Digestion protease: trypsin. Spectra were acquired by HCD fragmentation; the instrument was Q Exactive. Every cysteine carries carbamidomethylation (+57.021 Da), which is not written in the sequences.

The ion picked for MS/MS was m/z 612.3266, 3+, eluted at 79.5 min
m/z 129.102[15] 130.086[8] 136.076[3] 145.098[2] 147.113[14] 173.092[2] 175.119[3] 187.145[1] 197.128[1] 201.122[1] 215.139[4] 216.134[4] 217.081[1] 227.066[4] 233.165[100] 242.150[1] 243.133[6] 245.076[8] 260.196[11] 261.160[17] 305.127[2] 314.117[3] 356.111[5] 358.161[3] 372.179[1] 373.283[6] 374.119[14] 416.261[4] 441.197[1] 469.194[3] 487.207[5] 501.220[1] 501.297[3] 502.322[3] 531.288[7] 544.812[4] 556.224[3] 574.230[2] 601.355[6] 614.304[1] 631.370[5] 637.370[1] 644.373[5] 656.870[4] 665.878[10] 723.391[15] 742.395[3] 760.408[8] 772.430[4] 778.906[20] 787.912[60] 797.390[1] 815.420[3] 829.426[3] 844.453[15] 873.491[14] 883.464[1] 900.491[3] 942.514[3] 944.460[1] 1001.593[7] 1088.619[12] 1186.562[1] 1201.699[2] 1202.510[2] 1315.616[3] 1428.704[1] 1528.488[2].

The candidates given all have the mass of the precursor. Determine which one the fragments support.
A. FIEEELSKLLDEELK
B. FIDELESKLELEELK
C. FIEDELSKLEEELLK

Choice C (FIEDELSKLEEELLK). How many b and y ions does each candidate match? 6 for A, 13 for B and 19 for C.

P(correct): 99%
Interpreted peaks: y1-H2O at 129.102, y1-NH3 at 130.086, y1 at 147.113, y3++ at 187.145, internal LS at 201.122, internal IE-CO at 215.139, internal SK at 216.134, internal ED-CO at 217.081, internal ED-H2O at 227.066, a2 at 233.165, internal IE at 243.133, internal ED at 245.076, y2 at 260.196, b2 at 261.160, internal EDE-H2O at 356.111, internal IED at 358.161, internal LEE at 372.179, y3 at 373.283, internal EDE at 374.119, internal LEEE at 501.220, y8++ at 501.297, y4 at 502.322, y9++ at 544.812, y10++ at 601.355, y5 at 631.370, y11-H2O++ at 656.870, y11++ at 665.878, y12++ at 723.391, y6-H2O at 742.395, y6 at 760.408, y13-H2O++ at 778.906, y13++ at 787.912, y14++ at 844.453, y7 at 873.491, y8 at 1001.593, y9 at 1088.619, y10 at 1201.699